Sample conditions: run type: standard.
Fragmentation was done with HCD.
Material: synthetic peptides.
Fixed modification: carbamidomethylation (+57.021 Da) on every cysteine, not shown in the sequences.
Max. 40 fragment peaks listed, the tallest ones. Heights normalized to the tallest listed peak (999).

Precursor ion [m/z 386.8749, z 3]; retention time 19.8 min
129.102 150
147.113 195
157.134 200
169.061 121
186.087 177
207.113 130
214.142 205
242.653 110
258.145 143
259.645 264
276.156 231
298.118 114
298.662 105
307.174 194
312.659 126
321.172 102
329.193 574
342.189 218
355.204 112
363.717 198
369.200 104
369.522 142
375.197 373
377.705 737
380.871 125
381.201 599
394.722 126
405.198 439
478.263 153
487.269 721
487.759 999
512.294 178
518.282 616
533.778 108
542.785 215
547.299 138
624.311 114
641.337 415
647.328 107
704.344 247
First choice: GQRLGELEEK
Probability correct: 99%
Runners-up: none
Modified residues: none
Intensity explained: 56%
Bonds covered: 8 of 9
Matched peaks: y1-H2O = 129.102 | y1 = 147.113 | b2-NH3 = 169.061 | b2 = 186.087 | y2-H2O = 258.145 | y4(2+) = 259.645 | y2 = 276.156 | b6-NH3(2+) = 312.659 | b6(2+) = 321.172 | b3 = 342.189 | b7-NH3(2+) = 369.200 | prec-H2O(3+) = 380.871 | prec-NH3(3+) = 381.201 | y3 = 405.198 | y8-H2O(2+) = 478.263 | y8(2+) = 487.269 | b5 = 512.294 | y4 = 518.282 | y9-NH3(2+) = 542.785 | b6-NH3 = 624.311 | b6 = 641.337 | y5 = 647.328 | y6 = 704.344